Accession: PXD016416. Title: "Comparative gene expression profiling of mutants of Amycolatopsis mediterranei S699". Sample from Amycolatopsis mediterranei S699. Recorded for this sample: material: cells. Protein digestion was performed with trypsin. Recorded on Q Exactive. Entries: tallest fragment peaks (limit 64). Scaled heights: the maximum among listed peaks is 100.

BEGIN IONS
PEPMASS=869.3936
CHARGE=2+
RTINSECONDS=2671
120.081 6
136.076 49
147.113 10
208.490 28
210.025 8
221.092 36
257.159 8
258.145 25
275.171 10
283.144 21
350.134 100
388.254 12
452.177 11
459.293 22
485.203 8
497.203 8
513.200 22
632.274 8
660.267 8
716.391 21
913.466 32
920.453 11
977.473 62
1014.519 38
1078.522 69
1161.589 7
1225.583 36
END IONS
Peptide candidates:
#1 YGEYFTGGM[Oxidation]GAEAIQK (0.99)
Share of listed intensity explained: 85%
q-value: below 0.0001
Source protein: DNA-directed RNA polymerase subunit beta' (rpoC, A0A9R0U633)
Residues: 248-263
Taxon: Amycolatopsis mediterranei
Order not shown by the fragments: Y1-G2, G8-M9, G10-E12
Explained peaks: {"y1": 147.113, "y2": 275.171, "y3": 388.254, "y4": 459.293, "y7": 716.391, "y9": 920.453, "y10": 977.473, "y11": 1078.522, "y12": 1225.583, "b2": 221.092, "b3": 350.134, "b4": 513.200, "b5": 660.267, "y2-H2O": 257.159, "y2-NH3": 258.145, "y11-CH4SO": 1014.519, "y12-CH4SO": 1161.589, "a4": 485.203, "a5": 632.274, "internal-GEYF": 497.203, "Imm-F": 120.081, "Imm-Y": 136.076}